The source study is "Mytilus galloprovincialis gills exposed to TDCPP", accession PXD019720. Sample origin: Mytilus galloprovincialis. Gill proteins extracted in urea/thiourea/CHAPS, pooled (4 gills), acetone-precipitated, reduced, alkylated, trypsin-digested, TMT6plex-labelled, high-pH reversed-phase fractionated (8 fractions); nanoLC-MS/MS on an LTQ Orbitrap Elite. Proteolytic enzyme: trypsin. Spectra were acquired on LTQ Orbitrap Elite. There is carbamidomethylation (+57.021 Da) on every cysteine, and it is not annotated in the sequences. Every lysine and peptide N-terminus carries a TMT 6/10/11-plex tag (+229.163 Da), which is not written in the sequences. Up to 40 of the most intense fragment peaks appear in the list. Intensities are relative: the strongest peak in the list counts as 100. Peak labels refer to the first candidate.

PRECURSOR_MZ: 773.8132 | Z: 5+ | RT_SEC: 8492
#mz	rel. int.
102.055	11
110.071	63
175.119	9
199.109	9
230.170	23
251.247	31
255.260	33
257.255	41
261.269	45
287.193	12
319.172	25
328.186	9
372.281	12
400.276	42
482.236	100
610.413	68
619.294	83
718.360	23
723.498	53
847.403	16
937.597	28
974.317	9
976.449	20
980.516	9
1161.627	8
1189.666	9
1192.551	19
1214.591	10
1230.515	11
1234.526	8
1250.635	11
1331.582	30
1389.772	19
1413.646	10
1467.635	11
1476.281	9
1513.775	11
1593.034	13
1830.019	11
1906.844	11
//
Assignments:
E immonium	102.055
H immonium	110.071
y(1)+	175.119
cleaved tag	230.170
b(1)+	287.193
y(3)+	319.172
internal LVD	328.186
a(2)+	372.281
b(2)+	400.276
y(4)+	482.236
b(4)+	610.413
y(5)+	619.294
y(6)+	718.360
b(5)+	723.498
y(7)+	847.403
b(7)+	937.597
y(8)+	976.449
y(10)+	1234.526
y(11)+	1331.582
Rank 1: GLPLLVDTSKPEIVERDNVPEEEEVHYSGR
Confidence: probable, 90%
Alternative assignments: none found
PTMs: only the fixed ones
Intensity explained: 65%
Backbone bonds with an ion: 14 of 29
Stretches of unproven order: P3-L4, V6-D7, T8-V19, S28-G29